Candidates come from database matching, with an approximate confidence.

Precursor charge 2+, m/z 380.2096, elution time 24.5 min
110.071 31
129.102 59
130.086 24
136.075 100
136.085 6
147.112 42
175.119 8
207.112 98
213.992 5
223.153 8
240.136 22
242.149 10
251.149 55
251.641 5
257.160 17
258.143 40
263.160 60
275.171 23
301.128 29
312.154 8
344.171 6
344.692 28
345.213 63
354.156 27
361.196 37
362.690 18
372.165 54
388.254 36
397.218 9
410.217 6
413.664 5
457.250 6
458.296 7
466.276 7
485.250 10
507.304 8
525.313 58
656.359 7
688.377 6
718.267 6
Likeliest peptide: AYHLQK - 99%
PTMs: none | Calculated monoisotopic mass: 758.4075 Da | Mass error: -3.8 ppm | Neutral mass: 758.405 Da | Order taken from the database: none
Ion assignments:
147.112	y1
275.171	y2
388.254	y3
525.313	y4
263.160	y4^2+
688.377	y5
344.692	y5^2+
372.165	b3
485.250	b4
129.102	y1-H2O
130.086	y1-NH3
257.160	y2-H2O
258.143	y2-NH3
507.304	y4-H2O
354.156	b3-H2O
207.112	a2
344.171	a3
223.153	HL-CO internal
242.149	LQ internal
251.149	HL internal
301.128	YH internal
110.071	imm. H
136.075	imm. Y

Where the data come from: Organism: Homo sapiens. The digesting enzyme was trypsin. The fragmentation method was HCD.